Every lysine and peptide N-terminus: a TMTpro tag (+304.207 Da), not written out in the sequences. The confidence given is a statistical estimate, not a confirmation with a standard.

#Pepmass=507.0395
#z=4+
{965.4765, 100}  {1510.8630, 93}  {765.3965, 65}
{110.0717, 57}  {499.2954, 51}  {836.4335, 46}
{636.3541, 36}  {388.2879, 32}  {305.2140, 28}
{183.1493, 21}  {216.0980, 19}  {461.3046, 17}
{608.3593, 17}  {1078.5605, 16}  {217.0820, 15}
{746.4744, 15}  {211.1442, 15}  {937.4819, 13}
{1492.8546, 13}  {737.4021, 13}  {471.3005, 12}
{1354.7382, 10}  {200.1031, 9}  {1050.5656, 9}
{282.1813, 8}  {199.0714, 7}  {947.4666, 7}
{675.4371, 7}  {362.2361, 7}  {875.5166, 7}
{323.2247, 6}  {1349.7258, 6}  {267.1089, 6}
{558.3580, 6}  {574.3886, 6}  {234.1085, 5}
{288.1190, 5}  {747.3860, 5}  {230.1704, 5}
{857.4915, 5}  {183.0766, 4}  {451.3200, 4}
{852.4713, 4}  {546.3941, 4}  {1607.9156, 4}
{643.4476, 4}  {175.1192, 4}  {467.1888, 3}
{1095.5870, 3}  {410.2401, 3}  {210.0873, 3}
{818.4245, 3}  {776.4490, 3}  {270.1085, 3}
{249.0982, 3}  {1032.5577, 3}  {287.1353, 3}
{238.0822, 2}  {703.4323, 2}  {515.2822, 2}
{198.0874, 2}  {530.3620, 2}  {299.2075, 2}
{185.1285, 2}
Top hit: GHHEAEIKPLAQS
Match probability: 0.55
Other contenders: GHHEAELKPLAQS (prob. 0.45)
Peak assignments under the best match: 110.07 -> imm H | 183.15 -> internal-PL-28 | 185.13 -> internal-LA | 200.10 -> internal-AQ | 211.14 -> internal-PL | 216.10 -> y2-18 | 217.08 -> y2-17 | 234.11 -> y2 | 249.10 -> internal-HE-18 | 267.11 -> internal-HE | 282.18 -> internal-PLA | 287.14 -> y3-18 | 288.12 -> y3-17 | 305.21 -> whole tag | 362.24 -> b1 | 410.24 -> internal-PLAQ | 467.19 -> internal-HEAE | 471.30 -> a2 | 499.30 -> b2 | 515.28 -> y5 | 530.36 -> internal-KP | 546.39 -> internal-IK | 608.36 -> a3 | 636.35 -> b3 | 643.45 -> internal-IKP | 675.44 -> internal-EIK | 737.40 -> a4 | 746.47 -> internal-AEIK | 747.39 -> b4-18 | 765.40 -> b4 | 818.42 -> b5-18 | 836.43 -> b5 | 937.48 -> a6 | 947.47 -> b6-18 | 965.48 -> b6 | 1050.57 -> a7 | 1078.56 -> b7 | 1492.85 -> b8-18 | 1510.86 -> b8 | 1607.92 -> b9

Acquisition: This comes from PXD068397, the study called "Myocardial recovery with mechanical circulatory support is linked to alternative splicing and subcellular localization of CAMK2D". Taxon: Homo sapiens. Proteolytic enzyme: trypsin. Instrument: Q Exactive HF-X. Fragments with a clear isotope pattern were recalculated as singly charged ions.